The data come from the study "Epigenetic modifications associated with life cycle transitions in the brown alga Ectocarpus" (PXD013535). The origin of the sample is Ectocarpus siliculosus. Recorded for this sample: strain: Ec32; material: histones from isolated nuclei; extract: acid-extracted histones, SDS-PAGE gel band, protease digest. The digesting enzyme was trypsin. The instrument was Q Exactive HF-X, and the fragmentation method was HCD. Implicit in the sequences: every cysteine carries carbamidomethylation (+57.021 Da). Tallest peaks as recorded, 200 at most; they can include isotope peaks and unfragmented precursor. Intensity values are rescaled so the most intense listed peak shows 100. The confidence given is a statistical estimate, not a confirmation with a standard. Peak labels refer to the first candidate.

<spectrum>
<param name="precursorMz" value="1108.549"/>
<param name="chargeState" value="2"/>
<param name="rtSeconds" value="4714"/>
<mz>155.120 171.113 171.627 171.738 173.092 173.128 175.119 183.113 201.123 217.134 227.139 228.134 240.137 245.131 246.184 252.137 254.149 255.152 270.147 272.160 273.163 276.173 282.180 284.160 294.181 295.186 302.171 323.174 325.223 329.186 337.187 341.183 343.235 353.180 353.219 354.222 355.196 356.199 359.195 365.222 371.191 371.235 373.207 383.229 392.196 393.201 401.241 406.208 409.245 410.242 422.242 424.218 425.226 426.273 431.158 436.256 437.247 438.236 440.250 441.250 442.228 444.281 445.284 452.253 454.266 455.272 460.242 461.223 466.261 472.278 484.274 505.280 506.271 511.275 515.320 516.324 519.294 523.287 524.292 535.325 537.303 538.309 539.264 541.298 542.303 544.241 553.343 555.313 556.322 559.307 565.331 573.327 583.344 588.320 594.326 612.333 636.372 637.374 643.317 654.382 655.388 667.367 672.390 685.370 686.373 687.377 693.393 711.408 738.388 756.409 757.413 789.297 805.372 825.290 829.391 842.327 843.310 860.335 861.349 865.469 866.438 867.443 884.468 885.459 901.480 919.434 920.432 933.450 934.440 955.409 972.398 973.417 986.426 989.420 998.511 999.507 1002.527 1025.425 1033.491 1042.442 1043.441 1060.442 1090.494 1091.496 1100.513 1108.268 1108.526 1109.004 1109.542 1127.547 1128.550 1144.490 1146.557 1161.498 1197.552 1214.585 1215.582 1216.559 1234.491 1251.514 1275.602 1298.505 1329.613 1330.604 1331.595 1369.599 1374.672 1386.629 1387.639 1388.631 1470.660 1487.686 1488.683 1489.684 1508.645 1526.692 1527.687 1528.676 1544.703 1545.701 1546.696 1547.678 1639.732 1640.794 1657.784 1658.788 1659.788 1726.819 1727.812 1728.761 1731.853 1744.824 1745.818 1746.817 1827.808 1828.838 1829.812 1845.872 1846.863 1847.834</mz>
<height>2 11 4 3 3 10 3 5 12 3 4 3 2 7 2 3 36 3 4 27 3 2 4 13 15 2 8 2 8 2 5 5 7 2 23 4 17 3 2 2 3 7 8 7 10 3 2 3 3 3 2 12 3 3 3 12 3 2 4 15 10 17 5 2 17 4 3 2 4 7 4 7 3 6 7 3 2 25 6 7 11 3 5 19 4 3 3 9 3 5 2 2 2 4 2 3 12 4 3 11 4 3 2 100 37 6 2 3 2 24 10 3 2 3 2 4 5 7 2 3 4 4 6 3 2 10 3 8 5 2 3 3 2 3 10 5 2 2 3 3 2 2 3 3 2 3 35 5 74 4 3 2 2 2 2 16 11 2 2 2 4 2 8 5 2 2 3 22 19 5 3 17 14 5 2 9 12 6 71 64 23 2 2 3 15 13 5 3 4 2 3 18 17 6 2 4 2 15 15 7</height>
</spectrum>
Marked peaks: y2 at 294.18; y3 at 441.25; y4 at 588.32; y5 at 685.37; y6 at 756.41; y7 at 884.47; y8 at 998.51; y9 at 1127.55; y10 at 1214.59; y11 at 1329.61; y12 at 1386.63; y13 at 1487.69; y14 at 1544.70; y15 at 1657.78; y15²⁺ at 829.39; y16 at 1744.82; y17 at 1845.87; b2 at 171.11; b3 at 272.16; b4 at 371.24; b5 at 472.28; b6 at 559.31; b7 at 672.39; y2-H2O at 276.17; y3-NH3 at 424.22; y7-NH3 at 867.44; y10-NH3 at 1197.55; y12-NH3 at 1369.60; y13-NH3 at 1470.66; y14-H2O at 1526.69; y14-NH3 at 1527.69; y16-H2O at 1726.82; y16-NH3 at 1727.81; y17-NH3 at 1828.84; b3-H2O at 254.15; b4-H2O at 353.22; b5-H2O at 454.27; b6-H2O at 541.30; b7-H2O at 654.38; b8-H2O at 711.41; a4 at 343.24; a5 at 444.28; int(AT) at 173.09; int(TV-CO) at 173.13; int(TV-H2O) at 183.11; int(TV) at 201.12; int(PF-CO) at 217.13; int(PF) at 245.13; int(TVT-H2O) at 284.16; int(TVT) at 302.17; int(TSIG) at 359.20; int(ATVT) at 373.21; int(PFF) at 392.20; int(VTSI) at 401.24; int(PFFF) at 539.26; b3-H2O 13C at 255.15; b3 13C at 273.16; y2 13C at 295.19; b4-H2O 13C at 354.22; int(PFF) 13C at 393.20; a5 13C at 445.28; b5-H2O 13C at 455.27; b6-H2O 13C at 542.30; b7-H2O 13C at 655.39; y5 13C at 686.37; y5 13C2 at 687.38; y6 13C at 757.41; y8 13C at 999.51; y9 13C at 1128.55; y10 13C at 1215.58; y12 13C at 1387.64; y12 13C2 at 1388.63; y13 13C at 1488.68; y13 13C2 at 1489.68; y14 13C at 1545.70; y14 13C2 at 1546.70; y15 13C at 1658.79; y15 13C2 at 1659.79; y16 13C at 1745.82; y16 13C2 at 1746.82; y17 13C at 1846.86
Shortlist:
1) VATVTSIGTGDSENQAPFFFK [secure, 99%]
Modifications: none
Calculated monoisotopic mass: 2215.0797 Da
Backbone bonds with an ion: 18 of 20
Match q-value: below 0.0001
Observed mass: 2215.083 Da
Stretches of unproven order: V1-A2, F20-K21